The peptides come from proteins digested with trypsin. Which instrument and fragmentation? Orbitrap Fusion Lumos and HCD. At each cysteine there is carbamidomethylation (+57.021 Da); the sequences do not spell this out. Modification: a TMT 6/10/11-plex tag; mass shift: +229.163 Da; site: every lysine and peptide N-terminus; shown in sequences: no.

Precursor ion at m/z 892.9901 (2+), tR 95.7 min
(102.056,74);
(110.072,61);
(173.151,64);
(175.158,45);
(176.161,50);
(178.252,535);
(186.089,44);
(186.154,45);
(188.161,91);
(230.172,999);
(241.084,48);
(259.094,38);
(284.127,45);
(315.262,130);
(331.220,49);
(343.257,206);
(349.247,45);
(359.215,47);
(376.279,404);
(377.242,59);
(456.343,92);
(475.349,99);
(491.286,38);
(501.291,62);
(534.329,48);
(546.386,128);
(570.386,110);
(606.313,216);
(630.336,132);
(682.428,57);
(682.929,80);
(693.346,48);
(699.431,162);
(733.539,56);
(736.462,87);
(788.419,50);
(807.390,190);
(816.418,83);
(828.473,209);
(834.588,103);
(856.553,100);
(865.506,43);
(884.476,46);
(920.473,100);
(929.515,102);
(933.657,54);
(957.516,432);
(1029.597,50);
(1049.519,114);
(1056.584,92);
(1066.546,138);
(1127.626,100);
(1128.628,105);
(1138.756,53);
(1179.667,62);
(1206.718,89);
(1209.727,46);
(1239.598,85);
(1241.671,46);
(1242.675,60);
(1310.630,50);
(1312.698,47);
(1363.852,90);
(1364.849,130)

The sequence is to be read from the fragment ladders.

A neutral mass of 1783.966 Da follows from the precursor at m/z 892.9901 with charge 2+.

The y series is read from the C-terminus and starts from water plus a proton (19.018):
y1 376.279: +357.261 = K(+229.16)
y2 475.349: +99.070 = V
y3 546.386: +71.037 = A
y4 736.462: +190.076 = W(+3.99)
y5 865.506: +129.044 = E
y 1179.667: +314.161 = a gap that this step does not resolve
Step from the last y ion to MH+: 605.31 = a gap that this step does not resolve

Take a proton (1.007) as the start and read the b series from the N-terminus:
b1 377.242: +376.235 = F with the terminal +229.16
b2 491.286: +114.044 = N
b3 606.313: +115.027 = D
b4 693.346: +87.033 = S
b5 807.390: +114.044 = N
b6 920.473: +113.083 = L/I
b7 1049.519: +129.046 = E
b8 1239.598: +190.079 = W(+3.99)
b9 1310.630: +71.032 = A
Final b -> MH+ less water: 456.33 = a gap that could be K(+229.16) + V

Assigned peptide FNDSNLEW[Trp->Kynurenin]AVK, theoretical mass 1783.951 Da. The masses do not tell L from I, so that choice is not read from the ladders.

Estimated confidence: 90%
Fragment assignments: 102.056 [immonium E] | 230.172 [whole tag] | 349.247 [a1] | 376.279 [y1] | 377.242 [b1] | 475.349 [y2] | 491.286 [b2] | 546.386 [y3] | 606.313 [b3] | 693.346 [b4] | 736.462 [y4] | 807.390 [b5] | 865.506 [y5] | 884.476 [parent-NH3++] | 920.473 [b6] | 1049.519 [b7] | 1179.667 [y8] | 1239.598 [b8] | 1310.630 [b9]